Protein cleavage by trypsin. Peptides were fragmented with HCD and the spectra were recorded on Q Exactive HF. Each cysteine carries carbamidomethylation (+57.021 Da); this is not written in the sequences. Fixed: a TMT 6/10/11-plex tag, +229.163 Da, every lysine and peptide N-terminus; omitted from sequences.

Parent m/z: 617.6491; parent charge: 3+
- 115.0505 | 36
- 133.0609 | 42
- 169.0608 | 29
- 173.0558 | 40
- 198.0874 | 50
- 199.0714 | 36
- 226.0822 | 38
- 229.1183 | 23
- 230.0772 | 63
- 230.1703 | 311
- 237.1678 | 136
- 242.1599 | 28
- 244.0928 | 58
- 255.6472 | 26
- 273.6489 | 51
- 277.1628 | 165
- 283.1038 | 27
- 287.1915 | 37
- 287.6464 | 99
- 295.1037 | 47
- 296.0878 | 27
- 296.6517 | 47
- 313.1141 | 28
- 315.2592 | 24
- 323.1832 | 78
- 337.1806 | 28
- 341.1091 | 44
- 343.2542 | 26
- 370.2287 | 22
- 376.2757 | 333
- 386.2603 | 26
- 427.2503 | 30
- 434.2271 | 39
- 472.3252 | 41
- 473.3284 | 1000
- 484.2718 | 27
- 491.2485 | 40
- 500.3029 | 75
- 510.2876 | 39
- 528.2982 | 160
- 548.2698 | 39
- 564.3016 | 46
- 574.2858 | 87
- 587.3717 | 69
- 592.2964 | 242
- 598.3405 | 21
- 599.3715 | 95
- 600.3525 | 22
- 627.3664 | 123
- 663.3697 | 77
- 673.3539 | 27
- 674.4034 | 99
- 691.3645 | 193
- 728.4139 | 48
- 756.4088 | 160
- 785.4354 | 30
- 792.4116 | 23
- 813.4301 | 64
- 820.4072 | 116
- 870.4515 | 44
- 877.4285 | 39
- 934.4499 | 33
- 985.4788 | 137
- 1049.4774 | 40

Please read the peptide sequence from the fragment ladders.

The precursor is at m/z 617.6491, its charge is 3+, and its neutral mass is 1849.925 Da.

The y series goes from the C-terminus, and its starting value is water plus a proton (19.018):
y1 376.2757: +357.2579 = K(+229.16)
y2 473.3284: +97.0527 = P
y3 587.3717: +114.0433 = N
y4 674.4034: +87.0317 = S
MH+ exceeds the last y ion by 1176.53, corresponding to an unresolved gap

b ions in order from the N-terminus, measured from a proton (1.007):
b1 287.1915: +286.1842 = G with the terminal +229.16
b2 434.2271: +147.0356 = M(+15.99)
b3 491.2485: +57.0214 = G
b4 592.2964: +101.0479 = T
b5 691.3645: +99.0681 = V
b6 820.4072: +129.0427 = E
b7 877.4285: +57.0213 = G
b8 934.4499: +57.0214 = G
b9 1049.4774: +115.0275 = D

b 1049.4774 plus y 674.4034 differs from the neutral mass plus two protons by 128.06 = Q

Matched peptide: GM[Oxidation]GTVEGGDQSNPK. Calculated mass: 1849.925 Da.

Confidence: 99%
Peak annotations:
* 115.0505 = int GG
* 173.0558 = int GD
* 229.1183 = int VE
* 230.0772 = int GGD
* 230.1703 = intact tag
* 237.1678 = y2++
* 244.0928 = int DQ
* 287.1915 = b1
* 370.2287 = b2-CH4SO
* 376.2757 = y1
* 427.2503 = b3-CH4SO
* 434.2271 = b2
* 473.3284 = y2
* 491.2485 = b3
* 528.2982 = b4-CH4SO
* 564.3016 = a4
* 574.2858 = b4-H2O
* 587.3717 = y3
* 592.2964 = b4
* 627.3664 = b5-CH4SO
* 663.3697 = a5
* 673.3539 = b5-H2O
* 674.4034 = y4
* 691.3645 = b5
* 756.4088 = b6-CH4SO
* 785.4354 = y5-NH3
* 792.4116 = a6
* 813.4301 = b7-CH4SO
* 820.4072 = b6
* 870.4515 = b8-CH4SO
* 877.4285 = b7
* 934.4499 = b8
* 985.4788 = b9-CH4SO
* 1049.4774 = b9